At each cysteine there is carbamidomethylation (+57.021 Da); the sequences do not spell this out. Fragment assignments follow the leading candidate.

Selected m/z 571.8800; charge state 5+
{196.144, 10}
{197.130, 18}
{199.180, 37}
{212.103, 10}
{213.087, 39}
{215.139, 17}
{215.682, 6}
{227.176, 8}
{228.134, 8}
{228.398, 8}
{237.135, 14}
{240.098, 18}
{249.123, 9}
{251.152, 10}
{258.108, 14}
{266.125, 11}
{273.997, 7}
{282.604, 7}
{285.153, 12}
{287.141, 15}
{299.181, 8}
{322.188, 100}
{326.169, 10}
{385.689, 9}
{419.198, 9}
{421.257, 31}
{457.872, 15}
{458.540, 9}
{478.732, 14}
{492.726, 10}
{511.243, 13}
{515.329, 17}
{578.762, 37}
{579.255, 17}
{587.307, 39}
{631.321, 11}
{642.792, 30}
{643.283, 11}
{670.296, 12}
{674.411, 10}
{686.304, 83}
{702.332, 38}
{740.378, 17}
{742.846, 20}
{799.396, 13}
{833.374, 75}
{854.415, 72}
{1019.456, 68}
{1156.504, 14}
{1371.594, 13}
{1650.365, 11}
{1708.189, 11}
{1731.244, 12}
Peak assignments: 587.307 = y4+, 702.332 = y5+, 833.374 = y6+, 1019.456 = y7+, 1156.504 = y8+, 578.762 = y8++, 642.792 = y10++, 1371.594 = y11+, 686.304 = y11++, 457.872 = y11+++, 742.846 = y12++, 799.396 = y13++, 322.188 = b3+, 421.257 = b4+, 740.378 = b7+, 854.415 = b8+, 419.198 = b8-NH3++, 492.726 = b9-NH3++, 199.180 = LL-CO internal, 227.176 = LL internal, 237.135 = HV internal, 240.098 = EQ-H2O internal, 251.152 = LH internal, 258.108 = EQ internal, 266.125 = QH internal
Suggested sequence: ALHVGFDNFEQLLSGAHWMDQHFR [90%]
Monoisotopic mass: 2854.3398 Da | Intensity explained: 70% | From protein: Glucose-6-phosphate isomerase (GPI, P06744) | Measured neutral mass: 2854.364 Da

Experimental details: The sample material stems from Homo sapiens. Conditions of this sample: material: colon mucosa biopsy (sigmoid); clinical group: ulcerative colitis (non-inflamed tissue); method: nanoLC C18, Q Exactive Plus, positive DDA, label-free. The method of fragmentation was HCD.